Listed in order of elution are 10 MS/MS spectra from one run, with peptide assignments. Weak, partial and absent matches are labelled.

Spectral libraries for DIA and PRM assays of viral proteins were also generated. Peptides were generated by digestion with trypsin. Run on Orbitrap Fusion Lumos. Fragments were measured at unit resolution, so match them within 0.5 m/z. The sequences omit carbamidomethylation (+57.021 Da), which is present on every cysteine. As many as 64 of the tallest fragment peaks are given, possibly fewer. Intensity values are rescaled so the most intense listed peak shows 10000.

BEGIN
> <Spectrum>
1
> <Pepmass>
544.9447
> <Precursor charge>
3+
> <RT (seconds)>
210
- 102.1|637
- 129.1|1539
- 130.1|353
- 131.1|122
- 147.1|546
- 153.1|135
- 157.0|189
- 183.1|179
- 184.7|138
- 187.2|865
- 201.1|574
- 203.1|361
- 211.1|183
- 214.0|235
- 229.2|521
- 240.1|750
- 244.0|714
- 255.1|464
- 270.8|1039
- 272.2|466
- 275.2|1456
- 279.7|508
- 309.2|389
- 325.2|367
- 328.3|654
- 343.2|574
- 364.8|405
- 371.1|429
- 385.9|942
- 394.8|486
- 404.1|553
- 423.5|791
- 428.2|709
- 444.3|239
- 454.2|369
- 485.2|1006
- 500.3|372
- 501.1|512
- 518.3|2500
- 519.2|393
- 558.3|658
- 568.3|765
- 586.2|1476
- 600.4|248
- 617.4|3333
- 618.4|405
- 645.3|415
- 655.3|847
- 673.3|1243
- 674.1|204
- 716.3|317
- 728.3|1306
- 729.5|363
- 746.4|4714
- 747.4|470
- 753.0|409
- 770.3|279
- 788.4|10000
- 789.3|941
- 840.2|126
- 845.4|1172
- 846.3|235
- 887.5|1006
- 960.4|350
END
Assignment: GVSSAGVDTAETSKAPR [very strong]
Share of listed intensity explained: 43%
Backbone bonds with an ion: 5 of 16
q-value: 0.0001
Ion assignments:
272.2 y2
343.2 y3
788.4 y7
960.4 y9
244.0 b3
673.3 b8
845.4 b10
255.1 y2-17
325.2 y3-18
655.3 b8-18
129.1 a2
746.4 a9
674.1 b8 iso1
789.3 y7 iso1
846.3 b10 iso1

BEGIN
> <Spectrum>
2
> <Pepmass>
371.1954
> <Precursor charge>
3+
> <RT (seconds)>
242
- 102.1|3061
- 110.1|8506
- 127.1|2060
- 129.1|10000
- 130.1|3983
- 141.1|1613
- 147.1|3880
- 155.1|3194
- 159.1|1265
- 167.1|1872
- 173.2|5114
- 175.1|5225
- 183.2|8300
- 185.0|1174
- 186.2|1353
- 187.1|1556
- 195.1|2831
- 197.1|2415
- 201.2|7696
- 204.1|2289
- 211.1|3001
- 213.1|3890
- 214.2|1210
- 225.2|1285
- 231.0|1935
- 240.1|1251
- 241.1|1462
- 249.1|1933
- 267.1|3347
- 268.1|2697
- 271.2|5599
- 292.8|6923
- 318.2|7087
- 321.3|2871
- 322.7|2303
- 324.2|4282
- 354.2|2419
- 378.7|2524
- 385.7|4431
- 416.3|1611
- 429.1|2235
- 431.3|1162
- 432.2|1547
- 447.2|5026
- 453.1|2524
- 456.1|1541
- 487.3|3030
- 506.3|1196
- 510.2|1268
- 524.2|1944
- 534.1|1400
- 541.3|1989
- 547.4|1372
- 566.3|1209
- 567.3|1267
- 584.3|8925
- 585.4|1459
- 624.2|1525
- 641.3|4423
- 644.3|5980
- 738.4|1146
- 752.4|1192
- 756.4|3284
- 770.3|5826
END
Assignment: EEPDGPALKR [very strong]
Share of listed intensity explained: 24%
Backbone bonds with an ion: 6 of 9
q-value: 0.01
Ion assignments:
175.1 y1
416.3 y3
487.3 y4
584.3 y5
292.8 y5(2+)
641.3 y6
321.3 y6(2+)
756.4 y7
378.7 y7(2+)
567.3 y5-17
453.1 b4-18
102.1 a1
231.0 a2
585.4 y5 iso1

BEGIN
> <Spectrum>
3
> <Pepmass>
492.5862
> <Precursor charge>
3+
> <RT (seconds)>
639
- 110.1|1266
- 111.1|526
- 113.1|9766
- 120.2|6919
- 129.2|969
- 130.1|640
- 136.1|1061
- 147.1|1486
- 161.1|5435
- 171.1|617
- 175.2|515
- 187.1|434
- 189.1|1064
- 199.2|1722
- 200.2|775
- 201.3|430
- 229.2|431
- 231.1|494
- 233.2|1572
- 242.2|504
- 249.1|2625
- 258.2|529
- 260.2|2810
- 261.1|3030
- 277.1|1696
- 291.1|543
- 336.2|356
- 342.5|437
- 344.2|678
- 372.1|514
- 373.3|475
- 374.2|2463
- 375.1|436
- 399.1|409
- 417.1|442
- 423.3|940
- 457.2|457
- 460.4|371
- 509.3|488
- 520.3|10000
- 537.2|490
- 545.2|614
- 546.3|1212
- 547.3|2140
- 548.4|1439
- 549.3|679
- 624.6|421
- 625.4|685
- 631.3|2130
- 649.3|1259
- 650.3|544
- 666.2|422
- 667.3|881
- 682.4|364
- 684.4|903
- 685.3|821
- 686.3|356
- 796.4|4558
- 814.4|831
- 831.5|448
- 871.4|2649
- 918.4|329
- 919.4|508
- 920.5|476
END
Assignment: unidentified

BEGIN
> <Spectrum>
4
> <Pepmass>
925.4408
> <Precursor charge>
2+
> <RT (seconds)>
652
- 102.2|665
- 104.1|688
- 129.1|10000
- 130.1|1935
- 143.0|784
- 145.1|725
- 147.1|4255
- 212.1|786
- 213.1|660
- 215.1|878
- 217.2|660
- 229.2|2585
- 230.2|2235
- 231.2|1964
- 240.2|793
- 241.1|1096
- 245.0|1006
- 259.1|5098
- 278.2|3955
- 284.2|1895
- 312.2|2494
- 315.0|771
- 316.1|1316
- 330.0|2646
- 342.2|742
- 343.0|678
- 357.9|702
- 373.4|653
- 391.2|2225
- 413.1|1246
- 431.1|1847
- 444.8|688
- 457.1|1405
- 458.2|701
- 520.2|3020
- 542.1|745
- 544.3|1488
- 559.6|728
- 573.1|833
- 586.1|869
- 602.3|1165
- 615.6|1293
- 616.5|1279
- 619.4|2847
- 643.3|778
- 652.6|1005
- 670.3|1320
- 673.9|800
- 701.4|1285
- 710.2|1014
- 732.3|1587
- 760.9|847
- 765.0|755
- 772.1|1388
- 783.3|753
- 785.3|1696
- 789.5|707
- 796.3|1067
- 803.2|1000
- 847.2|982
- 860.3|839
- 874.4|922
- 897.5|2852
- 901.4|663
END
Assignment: EEATKEDAEDIVEIMK [very strong]
Share of listed intensity explained: 49%
Backbone bonds with an ion: 11 of 15
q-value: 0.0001
Ion assignments:
147.1 y1
278.2 y2
391.2 y3
520.2 y4
619.4 y5
732.3 y6
760.9 y13(2+)
796.3 y14(2+)
259.1 b2
330.0 b3
431.1 b4
803.2 b7
874.4 b8
129.1 y1-18
241.1 b2-18
413.1 b4-18
542.1 b5-17
670.3 b6-18
785.3 b7-18
104.1 immonium M

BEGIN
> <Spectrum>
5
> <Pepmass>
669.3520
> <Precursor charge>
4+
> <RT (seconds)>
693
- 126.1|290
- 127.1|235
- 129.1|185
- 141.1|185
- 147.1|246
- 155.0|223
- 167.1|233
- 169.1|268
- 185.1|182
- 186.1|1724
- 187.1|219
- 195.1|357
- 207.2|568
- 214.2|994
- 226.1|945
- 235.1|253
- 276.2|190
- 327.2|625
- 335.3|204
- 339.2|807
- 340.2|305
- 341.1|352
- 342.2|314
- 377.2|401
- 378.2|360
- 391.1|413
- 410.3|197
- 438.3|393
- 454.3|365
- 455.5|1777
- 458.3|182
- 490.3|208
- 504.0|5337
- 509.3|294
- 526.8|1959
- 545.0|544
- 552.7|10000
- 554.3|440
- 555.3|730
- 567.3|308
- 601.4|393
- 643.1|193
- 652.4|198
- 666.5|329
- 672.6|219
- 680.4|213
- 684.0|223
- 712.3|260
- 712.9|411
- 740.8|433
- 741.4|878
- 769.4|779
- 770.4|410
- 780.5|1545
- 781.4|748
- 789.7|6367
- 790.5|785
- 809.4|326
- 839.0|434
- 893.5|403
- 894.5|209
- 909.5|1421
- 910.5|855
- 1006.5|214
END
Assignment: no reliable match

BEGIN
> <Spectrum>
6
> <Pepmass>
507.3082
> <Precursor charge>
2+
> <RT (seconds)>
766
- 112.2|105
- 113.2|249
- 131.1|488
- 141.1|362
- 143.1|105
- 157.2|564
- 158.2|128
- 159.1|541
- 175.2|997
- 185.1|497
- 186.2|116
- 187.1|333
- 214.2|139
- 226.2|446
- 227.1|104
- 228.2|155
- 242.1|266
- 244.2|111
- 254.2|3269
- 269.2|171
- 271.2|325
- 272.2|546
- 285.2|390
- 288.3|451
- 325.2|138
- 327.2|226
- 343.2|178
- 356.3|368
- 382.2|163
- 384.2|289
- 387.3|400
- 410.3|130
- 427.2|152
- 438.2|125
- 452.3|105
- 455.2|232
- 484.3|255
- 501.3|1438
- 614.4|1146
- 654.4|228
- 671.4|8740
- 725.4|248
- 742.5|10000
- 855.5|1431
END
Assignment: IKTATNIPR [weak]
Ion assignments:
175.2 y1
272.2 y2
671.4 y6
242.1 b2
742.5 b7
157.2 y1-18
254.2 y2-18
654.4 y6-17
327.2 y6-18(2+)
725.4 b7-17

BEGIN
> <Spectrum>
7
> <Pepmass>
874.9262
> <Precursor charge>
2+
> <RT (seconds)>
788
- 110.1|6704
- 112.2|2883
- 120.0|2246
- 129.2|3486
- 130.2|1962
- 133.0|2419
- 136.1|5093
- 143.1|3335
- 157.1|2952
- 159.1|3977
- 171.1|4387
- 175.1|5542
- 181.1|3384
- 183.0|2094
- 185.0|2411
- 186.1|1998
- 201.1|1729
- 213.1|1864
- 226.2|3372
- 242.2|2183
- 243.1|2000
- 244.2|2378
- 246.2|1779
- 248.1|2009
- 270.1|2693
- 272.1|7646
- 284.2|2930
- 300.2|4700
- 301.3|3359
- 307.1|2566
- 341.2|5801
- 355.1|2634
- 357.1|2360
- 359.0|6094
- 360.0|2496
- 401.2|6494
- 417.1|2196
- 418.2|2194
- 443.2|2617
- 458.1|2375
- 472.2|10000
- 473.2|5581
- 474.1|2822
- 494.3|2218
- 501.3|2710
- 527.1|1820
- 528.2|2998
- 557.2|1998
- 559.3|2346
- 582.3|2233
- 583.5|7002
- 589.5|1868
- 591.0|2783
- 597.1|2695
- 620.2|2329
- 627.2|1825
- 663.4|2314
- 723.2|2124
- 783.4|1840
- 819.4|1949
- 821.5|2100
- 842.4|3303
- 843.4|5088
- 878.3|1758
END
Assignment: GDWVSCGAM(ox)LSPLLAR [strong]
Share of listed intensity explained: 21%
Backbone bonds with an ion: 5 of 15
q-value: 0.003
Ion assignments:
175.1 y1
246.2 y2
472.2 y4
494.3 y9(2+)
458.1 b4
157.1 y1-18
527.1 b5-18
341.2 y3-18 or b3-18
359.0 b3 or y3
159.1 immonium W

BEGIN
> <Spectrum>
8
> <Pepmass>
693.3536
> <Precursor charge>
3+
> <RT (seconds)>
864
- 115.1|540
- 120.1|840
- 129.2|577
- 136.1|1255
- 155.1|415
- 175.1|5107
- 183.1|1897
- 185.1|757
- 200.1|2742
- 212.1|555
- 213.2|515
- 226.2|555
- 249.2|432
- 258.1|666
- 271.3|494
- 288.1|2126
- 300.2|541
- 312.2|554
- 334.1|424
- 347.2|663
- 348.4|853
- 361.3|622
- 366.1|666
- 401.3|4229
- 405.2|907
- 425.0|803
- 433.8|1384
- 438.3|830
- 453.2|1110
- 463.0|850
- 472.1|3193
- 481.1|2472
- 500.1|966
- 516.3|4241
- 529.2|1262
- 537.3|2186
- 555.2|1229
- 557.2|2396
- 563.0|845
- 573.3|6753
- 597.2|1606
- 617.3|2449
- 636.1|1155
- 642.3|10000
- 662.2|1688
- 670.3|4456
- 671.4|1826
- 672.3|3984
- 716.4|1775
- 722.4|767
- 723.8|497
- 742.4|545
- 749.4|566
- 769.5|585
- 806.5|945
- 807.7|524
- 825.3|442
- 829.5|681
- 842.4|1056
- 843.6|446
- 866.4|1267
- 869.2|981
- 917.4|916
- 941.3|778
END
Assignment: not identified

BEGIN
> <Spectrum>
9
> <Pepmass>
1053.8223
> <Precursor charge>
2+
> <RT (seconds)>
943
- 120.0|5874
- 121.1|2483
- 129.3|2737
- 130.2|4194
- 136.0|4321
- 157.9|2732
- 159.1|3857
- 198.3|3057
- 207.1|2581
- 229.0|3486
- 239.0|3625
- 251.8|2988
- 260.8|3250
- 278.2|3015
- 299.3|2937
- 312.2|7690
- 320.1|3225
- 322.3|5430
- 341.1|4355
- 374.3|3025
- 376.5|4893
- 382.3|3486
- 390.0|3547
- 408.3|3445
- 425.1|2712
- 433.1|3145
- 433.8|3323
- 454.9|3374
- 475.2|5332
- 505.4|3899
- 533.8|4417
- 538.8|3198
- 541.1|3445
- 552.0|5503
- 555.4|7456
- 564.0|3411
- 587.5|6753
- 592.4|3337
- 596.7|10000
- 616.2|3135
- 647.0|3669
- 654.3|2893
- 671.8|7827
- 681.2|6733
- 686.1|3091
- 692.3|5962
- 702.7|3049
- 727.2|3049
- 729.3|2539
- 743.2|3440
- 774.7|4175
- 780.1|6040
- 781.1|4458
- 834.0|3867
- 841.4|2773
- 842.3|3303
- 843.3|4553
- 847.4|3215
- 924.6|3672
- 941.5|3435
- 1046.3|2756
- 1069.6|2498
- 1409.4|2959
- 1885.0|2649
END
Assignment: not identified

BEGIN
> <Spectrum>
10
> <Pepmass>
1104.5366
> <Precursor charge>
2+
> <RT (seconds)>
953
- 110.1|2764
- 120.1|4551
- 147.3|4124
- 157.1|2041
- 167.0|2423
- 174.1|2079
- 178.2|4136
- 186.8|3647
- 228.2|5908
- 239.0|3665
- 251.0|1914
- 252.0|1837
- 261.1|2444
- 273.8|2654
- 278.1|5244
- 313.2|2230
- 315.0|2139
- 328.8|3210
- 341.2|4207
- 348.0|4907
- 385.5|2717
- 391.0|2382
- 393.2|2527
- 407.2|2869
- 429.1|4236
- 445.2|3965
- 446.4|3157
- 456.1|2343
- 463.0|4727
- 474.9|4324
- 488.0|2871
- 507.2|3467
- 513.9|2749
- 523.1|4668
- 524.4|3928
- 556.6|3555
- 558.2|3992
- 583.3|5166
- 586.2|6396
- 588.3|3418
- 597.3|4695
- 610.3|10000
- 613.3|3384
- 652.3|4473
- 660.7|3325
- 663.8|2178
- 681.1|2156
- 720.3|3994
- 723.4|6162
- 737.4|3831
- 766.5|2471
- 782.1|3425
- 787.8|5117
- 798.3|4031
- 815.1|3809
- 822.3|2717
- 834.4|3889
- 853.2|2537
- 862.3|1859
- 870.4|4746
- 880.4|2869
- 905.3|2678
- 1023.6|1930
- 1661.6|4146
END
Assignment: LNEGHTLDMDLVFLFDNSK [very strong]
Share of listed intensity explained: 28%
Backbone bonds with an ion: 9 of 18
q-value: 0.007
Ion assignments:
147.3 y1
348.0 y3
463.0 y4
610.3 y5
723.4 y6
870.4 y7
228.2 b2
652.3 b6
880.4 b8
853.2 y7-17
862.3 b8-18
737.4 a7
110.1 immonium H
120.1 immonium F